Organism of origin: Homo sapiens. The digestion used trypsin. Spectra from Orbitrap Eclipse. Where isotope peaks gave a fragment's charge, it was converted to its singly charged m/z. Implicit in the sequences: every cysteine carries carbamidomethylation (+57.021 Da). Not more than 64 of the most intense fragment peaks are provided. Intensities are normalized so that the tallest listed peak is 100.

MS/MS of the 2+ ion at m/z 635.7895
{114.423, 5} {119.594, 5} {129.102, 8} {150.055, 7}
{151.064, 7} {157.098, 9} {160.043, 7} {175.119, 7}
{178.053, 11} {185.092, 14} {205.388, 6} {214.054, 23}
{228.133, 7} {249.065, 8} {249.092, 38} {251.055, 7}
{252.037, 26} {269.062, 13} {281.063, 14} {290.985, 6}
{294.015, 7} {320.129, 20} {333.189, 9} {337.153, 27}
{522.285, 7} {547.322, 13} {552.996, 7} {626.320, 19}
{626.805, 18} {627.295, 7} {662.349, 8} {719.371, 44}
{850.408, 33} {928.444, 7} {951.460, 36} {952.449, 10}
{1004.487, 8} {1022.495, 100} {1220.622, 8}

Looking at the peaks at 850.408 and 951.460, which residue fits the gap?
Subtraction gives 101.052, which matches the residue mass of threonine (T) (101.048).

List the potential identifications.
TM(ox)ATMGDTLASR
Probability: 99%

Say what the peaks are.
{"y10+": 1022.495, "y7+": 719.371, "b2+": 249.092, "y9+": 951.460, "y8+": 850.408, "b3+": 320.129, "b2-CH4SO+": 185.092, "y5+": 547.322, "y3+": 333.189, "y6+": 662.349, "y10-H2O+": 1004.487, "y1+": 175.119}